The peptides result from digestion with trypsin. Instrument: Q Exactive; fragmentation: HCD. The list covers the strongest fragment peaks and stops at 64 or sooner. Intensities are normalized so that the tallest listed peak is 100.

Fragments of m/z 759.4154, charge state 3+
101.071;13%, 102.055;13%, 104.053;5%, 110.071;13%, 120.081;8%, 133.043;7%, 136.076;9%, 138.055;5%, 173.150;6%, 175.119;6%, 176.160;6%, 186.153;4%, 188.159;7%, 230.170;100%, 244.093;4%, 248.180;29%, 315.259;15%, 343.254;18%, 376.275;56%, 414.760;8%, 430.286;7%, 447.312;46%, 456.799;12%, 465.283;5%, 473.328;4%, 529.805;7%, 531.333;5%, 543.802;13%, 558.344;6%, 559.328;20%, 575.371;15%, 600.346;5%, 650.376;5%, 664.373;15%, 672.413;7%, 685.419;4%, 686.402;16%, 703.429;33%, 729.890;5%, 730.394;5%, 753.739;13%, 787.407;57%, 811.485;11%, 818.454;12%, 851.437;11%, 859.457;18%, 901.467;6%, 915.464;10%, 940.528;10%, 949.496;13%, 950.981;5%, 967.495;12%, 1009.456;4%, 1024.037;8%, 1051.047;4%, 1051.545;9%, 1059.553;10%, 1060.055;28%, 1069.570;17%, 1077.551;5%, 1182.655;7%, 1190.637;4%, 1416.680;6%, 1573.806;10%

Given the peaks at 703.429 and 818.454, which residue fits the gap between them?
Between the peaks lies a gap of 115.025, matching aspartate (D), for which the residue mass is 115.027.

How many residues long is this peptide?
A total of 15 residues.

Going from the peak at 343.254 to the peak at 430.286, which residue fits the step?
Difference 87.032, in line with serine (S) (residue mass 87.032).

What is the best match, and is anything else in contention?
1) [TMT6plex]-ISELREELQMDQQAK[TMT6plex] | very strong

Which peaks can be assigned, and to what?
imm. Q: 101.07
imm. E: 102.06
imm. M: 104.05
tag ion: 230.17
internal-DQ: 244.09
a1: 315.26
b1: 343.25
y1: 376.28
b5(2+): 414.76
b2: 430.29
y2: 447.31
a3: 531.33
b7(2+): 543.80
y3-17: 558.34
b3: 559.33
y3: 575.37
b8(2+): 600.35
b9(2+): 664.37
b4: 672.41
y4-18: 685.42
y4-17: 686.40
y4: 703.43
b10(2+): 729.89
b10(2+) M+1: 730.39
precursor-17(3+): 753.74
b11(2+): 787.41
b5-17: 811.49
y5: 818.45
b12(2+): 851.44
y12(2+): 859.46
b13(2+): 915.46
b6-17: 940.53
y6: 949.50
b14(2+): 950.98
y14(2+): 967.50
y7-18: 1059.55
b7-17: 1069.57
y7: 1077.55
b8-17: 1182.66
y8: 1190.64
b11: 1573.81

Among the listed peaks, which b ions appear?
b1, b2, b3, b4, b5, b7, b8, b9, b10, b11, b12, b13 and b14.

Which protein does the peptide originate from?
Golgin subfamily A member 4 (Golga4, Q91VW5), residues 210 to 224.